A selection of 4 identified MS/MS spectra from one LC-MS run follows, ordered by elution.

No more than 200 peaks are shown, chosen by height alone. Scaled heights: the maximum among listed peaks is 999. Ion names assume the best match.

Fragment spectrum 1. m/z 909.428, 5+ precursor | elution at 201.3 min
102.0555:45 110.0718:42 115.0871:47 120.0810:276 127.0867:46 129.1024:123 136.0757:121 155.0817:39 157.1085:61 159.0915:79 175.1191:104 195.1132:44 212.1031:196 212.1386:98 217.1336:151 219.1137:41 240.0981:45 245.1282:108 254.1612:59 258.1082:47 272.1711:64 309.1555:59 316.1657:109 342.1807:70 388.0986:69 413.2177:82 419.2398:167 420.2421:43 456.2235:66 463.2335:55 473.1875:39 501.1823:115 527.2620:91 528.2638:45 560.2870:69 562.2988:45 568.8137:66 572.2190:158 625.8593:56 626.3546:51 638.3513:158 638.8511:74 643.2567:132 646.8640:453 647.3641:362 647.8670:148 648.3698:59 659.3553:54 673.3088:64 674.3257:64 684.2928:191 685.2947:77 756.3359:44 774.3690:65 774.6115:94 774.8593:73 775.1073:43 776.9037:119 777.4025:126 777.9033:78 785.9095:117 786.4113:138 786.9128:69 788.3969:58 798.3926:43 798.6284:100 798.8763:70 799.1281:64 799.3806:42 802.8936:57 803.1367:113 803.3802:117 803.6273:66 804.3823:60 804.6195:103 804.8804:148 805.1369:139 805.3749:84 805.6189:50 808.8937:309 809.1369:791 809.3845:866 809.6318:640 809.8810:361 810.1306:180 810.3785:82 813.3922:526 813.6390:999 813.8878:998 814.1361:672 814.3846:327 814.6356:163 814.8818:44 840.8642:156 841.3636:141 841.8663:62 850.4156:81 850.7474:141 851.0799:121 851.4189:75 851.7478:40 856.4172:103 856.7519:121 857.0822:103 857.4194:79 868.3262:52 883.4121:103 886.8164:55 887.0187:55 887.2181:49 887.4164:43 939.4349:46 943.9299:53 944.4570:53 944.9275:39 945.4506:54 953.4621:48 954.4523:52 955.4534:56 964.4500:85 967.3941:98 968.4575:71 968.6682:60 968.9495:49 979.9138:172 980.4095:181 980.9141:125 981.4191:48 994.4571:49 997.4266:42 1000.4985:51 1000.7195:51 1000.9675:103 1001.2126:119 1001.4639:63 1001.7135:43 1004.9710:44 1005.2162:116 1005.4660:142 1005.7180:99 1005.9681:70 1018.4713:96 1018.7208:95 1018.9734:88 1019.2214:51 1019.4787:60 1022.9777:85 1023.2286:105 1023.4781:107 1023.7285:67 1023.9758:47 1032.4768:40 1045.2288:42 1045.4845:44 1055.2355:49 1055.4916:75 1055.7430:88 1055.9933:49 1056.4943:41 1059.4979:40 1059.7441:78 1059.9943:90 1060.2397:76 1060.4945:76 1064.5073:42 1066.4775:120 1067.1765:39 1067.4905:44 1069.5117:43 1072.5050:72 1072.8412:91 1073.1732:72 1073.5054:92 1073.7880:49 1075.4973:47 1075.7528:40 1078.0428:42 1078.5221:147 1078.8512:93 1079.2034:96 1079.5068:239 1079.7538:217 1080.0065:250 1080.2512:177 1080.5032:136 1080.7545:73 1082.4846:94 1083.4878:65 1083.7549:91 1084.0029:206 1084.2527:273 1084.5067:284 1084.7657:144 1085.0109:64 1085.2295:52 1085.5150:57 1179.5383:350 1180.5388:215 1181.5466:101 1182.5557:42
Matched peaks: immonium E 102.0555, immonium F 120.0810, immonium Y 136.0757, y1-H2O+ 157.1085, y1+ 175.1191, b3+ 212.1031, y2-H2O+ 254.1612, y2+ 272.1711, b4+ 309.1555, y3+ 419.2398, y3+ iso1 420.2421, b5+ 456.2235, b6+ 527.2620, b6+ iso1 528.2638, y10-NH3++ 638.3513, y10-NH3++ iso1 638.8511, y10++ 646.8640, y10++ iso1 647.3641, y10++ iso2 647.8670, y10++ iso3 648.3698, b7+ 674.3257, y12-H2O++ 776.9037, y12-NH3++ 777.4025, y12-NH3++ iso1 777.9033, y12++ 785.9095, y12++ iso1 786.4113, y12++ iso2 786.9128, y21+++ 856.4172, y21+++ iso1 856.7519, y21+++ iso2 857.0822, y21+++ iso3 857.4194, y15-H2O++ 944.4570, y15++ 953.4621
Peptide call: GGPPFAFVEFEDPRDAEDAVYGRDGYDYDGYRLRVEFPR
P(correct): 90%
Monoisotopic mass: 4542.0941 Da
Matched intensity: 16%
Bonds covered: 12 of 38
From protein: Serine/arginine-rich splicing factor 1 (SRSF1, Q07955)

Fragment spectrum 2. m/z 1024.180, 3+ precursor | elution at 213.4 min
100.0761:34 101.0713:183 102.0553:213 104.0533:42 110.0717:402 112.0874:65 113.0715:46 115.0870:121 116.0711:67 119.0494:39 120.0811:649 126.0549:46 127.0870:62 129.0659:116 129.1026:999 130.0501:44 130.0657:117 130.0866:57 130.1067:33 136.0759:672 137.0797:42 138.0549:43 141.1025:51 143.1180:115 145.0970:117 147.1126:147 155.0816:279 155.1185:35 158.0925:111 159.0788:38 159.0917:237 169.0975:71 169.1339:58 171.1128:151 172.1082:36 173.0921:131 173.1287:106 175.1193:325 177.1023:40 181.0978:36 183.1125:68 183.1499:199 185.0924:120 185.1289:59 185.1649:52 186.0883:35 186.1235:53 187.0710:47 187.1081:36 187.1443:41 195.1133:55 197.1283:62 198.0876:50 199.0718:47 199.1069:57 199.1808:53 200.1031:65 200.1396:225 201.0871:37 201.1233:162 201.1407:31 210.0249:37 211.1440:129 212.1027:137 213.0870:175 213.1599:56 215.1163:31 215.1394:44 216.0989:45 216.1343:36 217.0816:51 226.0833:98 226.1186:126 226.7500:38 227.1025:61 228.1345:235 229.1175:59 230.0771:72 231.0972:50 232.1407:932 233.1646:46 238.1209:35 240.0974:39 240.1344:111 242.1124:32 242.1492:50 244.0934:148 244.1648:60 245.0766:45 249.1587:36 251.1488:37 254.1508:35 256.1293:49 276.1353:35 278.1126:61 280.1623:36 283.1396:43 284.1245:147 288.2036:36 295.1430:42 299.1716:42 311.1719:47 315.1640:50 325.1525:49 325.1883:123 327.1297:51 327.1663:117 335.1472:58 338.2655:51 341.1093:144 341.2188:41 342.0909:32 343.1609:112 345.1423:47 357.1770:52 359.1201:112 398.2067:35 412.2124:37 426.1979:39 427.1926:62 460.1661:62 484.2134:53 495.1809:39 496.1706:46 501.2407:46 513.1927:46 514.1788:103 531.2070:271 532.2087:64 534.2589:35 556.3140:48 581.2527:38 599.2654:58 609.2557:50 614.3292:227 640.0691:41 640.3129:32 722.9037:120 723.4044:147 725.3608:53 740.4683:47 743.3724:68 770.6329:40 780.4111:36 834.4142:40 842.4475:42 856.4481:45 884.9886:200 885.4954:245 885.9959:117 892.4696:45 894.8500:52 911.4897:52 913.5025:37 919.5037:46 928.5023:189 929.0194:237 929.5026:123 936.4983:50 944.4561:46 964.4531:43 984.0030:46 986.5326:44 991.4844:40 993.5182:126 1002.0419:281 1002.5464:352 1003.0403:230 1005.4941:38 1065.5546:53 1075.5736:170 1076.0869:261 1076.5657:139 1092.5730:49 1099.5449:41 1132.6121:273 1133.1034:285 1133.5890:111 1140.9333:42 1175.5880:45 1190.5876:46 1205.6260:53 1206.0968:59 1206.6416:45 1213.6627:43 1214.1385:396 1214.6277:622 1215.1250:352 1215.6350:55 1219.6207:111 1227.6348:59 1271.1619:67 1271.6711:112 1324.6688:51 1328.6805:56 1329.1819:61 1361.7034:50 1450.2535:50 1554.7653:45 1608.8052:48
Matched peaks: immonium E 102.0553, immonium H 110.0717, immonium R-NH3 112.0874, immonium F 120.0811, immonium Y 136.0759, immonium Y iso1 137.0797, int. IG-CO 143.1180, a2+ 145.0970, b2-H2O+ 155.0816, y1-NH3+ 158.0925, int. PV-CO 169.1339, int. IG 171.1128, b2+ 173.0921, y1+ 175.1193, int. PL-CO 183.1499, int. SP 185.0924, int. PV 197.1283, int. LN-CO 200.1396, int. DI-CO 201.1233, int. LN-CO iso1 201.1407, int. PL 211.1440, int. NP 212.1027, int. PD 213.0870, y2-NH3+ 215.1163, int. EN-CO 216.0989, int. EN-H2O 226.0833, int. LN 228.1345, int. DI 229.1175, int. ND 230.0771, int. TE 231.0972, y2+ 232.1407, int. EN 244.0934, int. HI 251.1488, int. YN 278.1126, b3-H2O+ 284.1245, int. FF 295.1430, int. NPV 311.1719, int. PLN 325.1883, int. GPDG 327.1297, int. END-H2O 341.1093, int. NDI 343.1609, int. TEN 345.1423, int. END 359.1201, y4-NH3+ 427.1926, int. TEND 460.1661, y5-NH3+ 484.2134, y5+ 501.2407, b5-H2O+ 513.1927, b5-NH3+ 514.1788, b5+ 531.2070, b5+ iso1 532.2087, y6+ 614.3292, y13++ 722.9037, y13++ iso1 723.4044, y7-H2O+ 725.3608, y7+ 743.3724, y8+ 856.4481, y16++ 884.9886, y16++ iso1 885.4954, y16++ iso2 885.9959, y17-H2O++ 919.5037, y17++ 928.5023, y9+ 993.5182, y18++ 1002.0419, y18++ iso1 1002.5464, y18++ iso2 1003.0403, y19++ 1075.5736, y10+ 1092.5730, b19-NH3++ 1099.5449, y20++ 1132.6121, y21-NH3++ 1205.6260, y21++ 1214.1385
Peptide call: ATENDIYNFFSPLNPVRVHIEIGPDGR
P(correct): 99%
Monoisotopic mass: 3069.5308 Da
Matched intensity: 54%
Bonds covered: 17 of 26

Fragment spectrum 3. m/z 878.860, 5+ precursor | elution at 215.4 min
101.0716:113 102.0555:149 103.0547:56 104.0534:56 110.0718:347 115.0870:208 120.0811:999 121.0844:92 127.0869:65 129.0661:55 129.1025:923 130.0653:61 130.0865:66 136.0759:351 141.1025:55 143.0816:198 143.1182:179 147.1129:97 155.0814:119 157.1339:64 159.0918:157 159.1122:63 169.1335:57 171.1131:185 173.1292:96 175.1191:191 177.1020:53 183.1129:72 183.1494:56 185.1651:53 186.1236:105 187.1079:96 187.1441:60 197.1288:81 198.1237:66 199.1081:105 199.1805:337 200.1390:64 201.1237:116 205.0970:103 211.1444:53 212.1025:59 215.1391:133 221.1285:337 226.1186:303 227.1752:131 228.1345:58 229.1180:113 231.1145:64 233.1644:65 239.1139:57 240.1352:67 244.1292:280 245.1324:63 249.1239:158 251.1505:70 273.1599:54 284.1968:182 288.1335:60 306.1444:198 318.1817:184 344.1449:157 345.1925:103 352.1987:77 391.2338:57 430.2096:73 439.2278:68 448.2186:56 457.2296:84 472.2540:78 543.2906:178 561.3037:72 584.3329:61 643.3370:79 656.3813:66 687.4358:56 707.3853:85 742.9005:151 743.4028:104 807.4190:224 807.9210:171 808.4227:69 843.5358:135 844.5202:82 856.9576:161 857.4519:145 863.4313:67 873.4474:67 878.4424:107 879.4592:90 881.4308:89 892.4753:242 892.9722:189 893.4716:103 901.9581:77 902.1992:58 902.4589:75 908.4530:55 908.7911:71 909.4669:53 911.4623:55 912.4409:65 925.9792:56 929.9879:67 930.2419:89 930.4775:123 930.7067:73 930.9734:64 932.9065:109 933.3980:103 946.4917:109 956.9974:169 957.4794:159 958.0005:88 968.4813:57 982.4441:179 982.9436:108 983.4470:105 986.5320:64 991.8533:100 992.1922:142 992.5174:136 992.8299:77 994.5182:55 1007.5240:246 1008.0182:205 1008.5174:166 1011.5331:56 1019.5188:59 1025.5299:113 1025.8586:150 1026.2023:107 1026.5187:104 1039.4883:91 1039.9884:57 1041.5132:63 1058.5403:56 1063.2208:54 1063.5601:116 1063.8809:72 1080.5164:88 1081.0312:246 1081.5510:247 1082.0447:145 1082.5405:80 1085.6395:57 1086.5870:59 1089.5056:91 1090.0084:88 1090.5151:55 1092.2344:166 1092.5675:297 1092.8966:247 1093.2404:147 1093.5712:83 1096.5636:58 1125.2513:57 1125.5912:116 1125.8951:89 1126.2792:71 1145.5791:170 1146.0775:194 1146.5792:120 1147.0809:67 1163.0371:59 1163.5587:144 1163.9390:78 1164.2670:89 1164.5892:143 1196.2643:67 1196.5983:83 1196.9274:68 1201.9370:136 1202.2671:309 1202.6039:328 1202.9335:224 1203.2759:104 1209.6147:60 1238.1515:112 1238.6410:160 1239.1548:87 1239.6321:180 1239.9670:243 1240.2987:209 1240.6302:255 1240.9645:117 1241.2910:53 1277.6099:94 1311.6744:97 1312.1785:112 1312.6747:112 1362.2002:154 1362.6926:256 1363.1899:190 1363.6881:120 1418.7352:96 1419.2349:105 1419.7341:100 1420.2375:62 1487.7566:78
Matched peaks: immonium Q 101.0716, immonium E 102.0555, immonium H 110.0718, a2+ 115.0870, immonium F 120.0811, immonium F iso1 121.0844, b2+ 143.0816, y1+ 175.1191, b3-H2O+ 226.1186, b3+ 244.1292, b3+ iso1 245.1324, int. GLI 284.1968, int. TFG-H2O 288.1335, int. TFG 306.1444, int. FGL 318.1817, int. LDD 344.1449, int. LTH 352.1987, b5-H2O+ 430.2096, int. SLTH 439.2278, b5+ 448.2186, int. ILDD 457.2296, b6-H2O+ 543.2906, b6+ 561.3037, y5-H2O+ 584.3329, y11++ 643.3370, b7-H2O+ 656.3813, y12++ 707.3853, y13++ 742.9005, y13++ iso1 743.4028, y14++ 807.4190, y14++ iso1 807.9210, y14++ iso2 808.4227, y15++ 856.9576, y15++ iso1 857.4519, y16++ 892.4753, y16++ iso1 892.9722, y16++ iso2 893.4716, y24+++ 908.4530, y24+++ iso1 908.7911, y17++ 956.9974, y26+++ 991.8533, y26+++ iso1 992.1922, y18++ 1007.5240, y18++ iso1 1008.0182, y18++ iso2 1008.5174, y27+++ 1025.5299, y27+++ iso1 1025.8586, y27+++ iso2 1026.2023, y9-NH3+ 1041.5132, y9+ 1058.5403, y28+++ 1063.2208, y28+++ iso1 1063.5601, y29+++ 1092.2344, y29+++ iso1 1092.5675, y29+++ iso2 1092.8966, y29+++ iso3 1093.2404, y30+++ 1125.2513, y30+++ iso1 1125.5912, y20++ 1145.5791, y20++ iso1 1146.0775, y20++ iso2 1146.5792, y20++ iso3 1147.0809, y32+++ 1201.9370, y32+++ iso1 1202.2671, y32+++ iso2 1202.6039, y32+++ iso3 1202.9335, y21++ 1209.6147, y22++ 1238.1515, y23++ 1311.6744, y23++ iso1 1312.1785, y23++ iso2 1312.6747, y24++ 1362.2002, y24++ iso1 1362.6926, y24++ iso2 1363.1899, y24++ iso3 1363.6881, y25++ 1418.7352, y25++ iso1 1419.2349, y25++ iso2 1419.7341, y25++ iso3 1420.2375
Peptide call: AATFGLILDDVSLTHLTFGKEFTEAVEAKQVAQQEAERAR
P(correct): 99%
Monoisotopic mass: 4389.2605 Da
Matched intensity: 49%
Bonds covered: 26 of 39
From protein: Prohibitin 1 (PHB1, P35232)

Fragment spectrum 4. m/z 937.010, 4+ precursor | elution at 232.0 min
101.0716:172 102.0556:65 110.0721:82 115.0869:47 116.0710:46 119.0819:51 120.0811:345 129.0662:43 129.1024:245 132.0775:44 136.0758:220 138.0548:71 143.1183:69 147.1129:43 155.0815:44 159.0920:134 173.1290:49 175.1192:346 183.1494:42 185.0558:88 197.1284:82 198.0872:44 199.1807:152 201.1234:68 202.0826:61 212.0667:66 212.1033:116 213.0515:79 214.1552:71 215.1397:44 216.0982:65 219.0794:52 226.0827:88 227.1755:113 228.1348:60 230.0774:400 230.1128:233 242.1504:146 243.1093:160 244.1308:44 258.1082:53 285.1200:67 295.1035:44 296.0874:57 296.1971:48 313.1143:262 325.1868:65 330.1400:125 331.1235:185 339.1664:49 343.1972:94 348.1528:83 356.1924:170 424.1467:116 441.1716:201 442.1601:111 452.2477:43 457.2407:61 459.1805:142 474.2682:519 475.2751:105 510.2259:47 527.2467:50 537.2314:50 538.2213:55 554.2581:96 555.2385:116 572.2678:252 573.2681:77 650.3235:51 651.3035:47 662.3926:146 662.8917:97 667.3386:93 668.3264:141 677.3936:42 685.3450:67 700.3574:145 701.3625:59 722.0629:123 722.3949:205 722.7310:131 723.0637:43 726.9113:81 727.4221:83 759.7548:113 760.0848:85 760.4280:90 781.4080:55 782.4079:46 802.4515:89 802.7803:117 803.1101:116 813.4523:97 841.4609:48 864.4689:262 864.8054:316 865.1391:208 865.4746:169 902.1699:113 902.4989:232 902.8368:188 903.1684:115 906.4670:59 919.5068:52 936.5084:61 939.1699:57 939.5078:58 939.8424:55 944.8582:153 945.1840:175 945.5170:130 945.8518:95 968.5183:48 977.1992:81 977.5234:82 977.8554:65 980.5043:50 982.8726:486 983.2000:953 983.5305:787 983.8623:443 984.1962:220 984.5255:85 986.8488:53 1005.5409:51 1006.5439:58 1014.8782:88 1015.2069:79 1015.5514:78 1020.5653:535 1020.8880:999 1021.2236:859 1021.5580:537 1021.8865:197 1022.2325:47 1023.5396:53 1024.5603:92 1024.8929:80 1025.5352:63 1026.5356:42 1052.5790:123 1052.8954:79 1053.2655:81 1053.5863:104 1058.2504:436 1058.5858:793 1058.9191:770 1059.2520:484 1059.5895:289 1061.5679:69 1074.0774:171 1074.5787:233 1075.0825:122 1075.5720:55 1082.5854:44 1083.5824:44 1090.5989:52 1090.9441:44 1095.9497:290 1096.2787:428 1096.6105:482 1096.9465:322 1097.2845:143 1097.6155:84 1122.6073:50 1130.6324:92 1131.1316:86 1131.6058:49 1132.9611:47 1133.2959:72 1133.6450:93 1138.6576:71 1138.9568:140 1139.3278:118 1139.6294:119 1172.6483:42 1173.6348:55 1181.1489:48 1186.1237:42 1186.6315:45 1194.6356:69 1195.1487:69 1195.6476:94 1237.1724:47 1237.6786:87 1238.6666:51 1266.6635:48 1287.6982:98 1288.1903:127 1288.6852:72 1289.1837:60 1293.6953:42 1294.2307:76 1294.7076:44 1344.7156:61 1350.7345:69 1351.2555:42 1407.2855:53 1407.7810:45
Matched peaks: immonium Q 101.0716, immonium E 102.0556, immonium W 159.0920, y1+ 175.1192, int. NT-H2O 198.0872, int. LL-CO 199.1807, a2+ 202.0826, b2-H2O+ 212.0667, int. TQ-H2O 212.1033, b2-NH3+ 213.0515, int. QL-CO 214.1552, int. NT 216.0982, int. LL 227.1755, int. IN 228.1348, b2+ 230.0774, int. TQ 230.1128, int. QL 242.1504, int. NQ 243.1093, b3-H2O+ 313.1143, int. TQL-H2O 325.1868, b3+ 331.1235, int. TQL 343.1972, int. INQ 356.1924, b4-H2O+ 441.1716, b4-NH3+ 442.1601, y4-NH3+ 457.2407, b4+ 459.1805, y4+ 474.2682, y4+ iso1 475.2751, b5-H2O+ 554.2581, b5-NH3+ 555.2385, b5+ 572.2678, b5+ iso1 573.2681, y12++ 662.3926, y12++ iso1 662.8917, b6-H2O+ 667.3386, b6-NH3+ 668.3264, b6+ 685.3450, y6+ 700.3574, y6+ iso1 701.3625, y19+++ 722.0629, y19+++ iso1 722.3949, y19+++ iso2 722.7310, y19+++ iso3 723.0637, y13++ 726.9113, y20+++ 759.7548, y20+++ iso1 760.0848, b7-NH3+ 781.4080, b7-NH3+ iso1 782.4079, y21+++ 802.4515, y21+++ iso1 802.7803, y21+++ iso2 803.1101, y7+ 813.4523, y22+++ 864.4689, y22+++ iso1 864.8054, y22+++ iso2 865.1391, y22+++ iso3 865.4746, y23+++ 902.1699, y23+++ iso1 902.4989, y23+++ iso2 902.8368, y23+++ iso3 903.1684, y24+++ 944.8582, y25+++ 982.8726, y25+++ iso1 983.2000, y25+++ iso2 983.5305, y25+++ iso3 983.8623, y26+++ 1020.5653, y9-NH3+ 1023.5396, y18-NH3++ 1025.5352, y27+++ 1058.2504, y27+++ iso1 1058.5858, y27+++ iso2 1058.9191, y27+++ iso3 1059.2520, y19-NH3++ 1074.0774, y19-NH3++ iso1 1074.5787, y19-NH3++ iso2 1075.0825, y19++ 1082.5854, y28+++ 1095.9497, y28+++ iso1 1096.2787, y28+++ iso2 1096.6105, y28+++ iso3 1096.9465, y10-NH3+ 1122.6073, y20-NH3++ 1130.6324, y20-NH3++ iso1 1131.1316, y29+++ 1138.6576, y21-NH3++ 1194.6356, y22-NH3++ 1287.6982, y22-NH3++ iso1 1288.1903, y22-NH3++ iso2 1288.6852, y22-NH3++ iso3 1289.1837
Peptide call: DNTQLLINQLWQLPTERVEEAIVARLPEPTTR at M+1
P(correct): 90%
Monoisotopic mass: 3743.0006 Da
Matched intensity: 62%
Bonds covered: 18 of 31
From protein: Ribosome biogenesis regulatory protein homolog (RRS1, Q15050)

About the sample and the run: The sample was obtained from Homo sapiens. The study maps proteome changes in primary human peripheral blood mononuclear cells upon inflammatory stimulation and subsequent dexamethasone treatment. This dataset holds the nuclear protein fraction of untreated control cells from three donors, each split into four fractions and measured twice. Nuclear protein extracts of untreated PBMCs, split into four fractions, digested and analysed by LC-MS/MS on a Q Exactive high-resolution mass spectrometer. Digestion protease: trypsin. The experiment used HCD for fragmentation.